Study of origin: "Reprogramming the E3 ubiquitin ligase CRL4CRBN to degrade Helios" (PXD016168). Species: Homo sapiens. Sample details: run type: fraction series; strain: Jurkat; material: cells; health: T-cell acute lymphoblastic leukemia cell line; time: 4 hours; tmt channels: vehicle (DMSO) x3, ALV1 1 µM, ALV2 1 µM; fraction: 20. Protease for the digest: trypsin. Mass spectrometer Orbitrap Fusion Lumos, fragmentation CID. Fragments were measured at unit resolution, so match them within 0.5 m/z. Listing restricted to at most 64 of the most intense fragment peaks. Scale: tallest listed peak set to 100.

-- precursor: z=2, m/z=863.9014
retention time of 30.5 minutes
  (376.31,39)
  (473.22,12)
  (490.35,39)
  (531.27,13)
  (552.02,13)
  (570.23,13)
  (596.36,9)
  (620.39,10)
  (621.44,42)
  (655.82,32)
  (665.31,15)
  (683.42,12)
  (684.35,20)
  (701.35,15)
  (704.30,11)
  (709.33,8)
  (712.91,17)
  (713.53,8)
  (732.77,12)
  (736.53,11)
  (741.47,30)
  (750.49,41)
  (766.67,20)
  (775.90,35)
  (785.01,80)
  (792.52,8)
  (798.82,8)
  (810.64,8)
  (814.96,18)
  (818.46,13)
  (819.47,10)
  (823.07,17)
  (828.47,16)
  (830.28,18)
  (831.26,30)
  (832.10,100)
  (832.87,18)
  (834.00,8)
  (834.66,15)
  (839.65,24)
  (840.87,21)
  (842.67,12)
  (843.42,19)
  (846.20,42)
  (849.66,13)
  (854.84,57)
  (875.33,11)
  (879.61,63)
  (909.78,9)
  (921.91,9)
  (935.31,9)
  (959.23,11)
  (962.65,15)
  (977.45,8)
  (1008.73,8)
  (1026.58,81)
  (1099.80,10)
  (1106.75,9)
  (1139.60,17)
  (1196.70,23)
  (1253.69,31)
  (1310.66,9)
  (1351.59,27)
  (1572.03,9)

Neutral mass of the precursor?
The neutral mass is 1725.788 Da, from (m/z − 1.00728) × 2.

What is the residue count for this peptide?
The peptide is 16 residues long.

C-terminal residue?
K = lysine.

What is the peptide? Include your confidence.
ASSGGGGGGLM[Oxidation]EEMNK[TMT6plex]
How sure: 99%

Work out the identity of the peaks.
* 1026.58 = y6
* 785.01 = y14^2+
* 879.61 = y5
* 854.84 = precursor-H2O^2+
* 621.44 = y3
* 750.49 = y4
* 376.31 = y1
* 490.35 = y2
* 655.82 = y10^2+
* 1253.69 = y9
* 741.47 = y13^2+
* 1351.59 = b15
* 1196.70 = y8
* 684.35 = y11^2+ or b10-NH3
* 712.91 = y12^2+
* 1139.60 = y7
* 828.47 = y15^2+
* 701.35 = b10
* 531.27 = b8
* 570.23 = b9-H2O
* 683.42 = b10-H2O
* 1310.66 = y10
* 977.45 = b12

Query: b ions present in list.
b8, b10, b12 and b15.

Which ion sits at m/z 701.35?
m/z 701.35 is labelled b10, which refers to the first 10 residues (ASSGGGGGGL), charge 1+.

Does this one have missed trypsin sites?
None.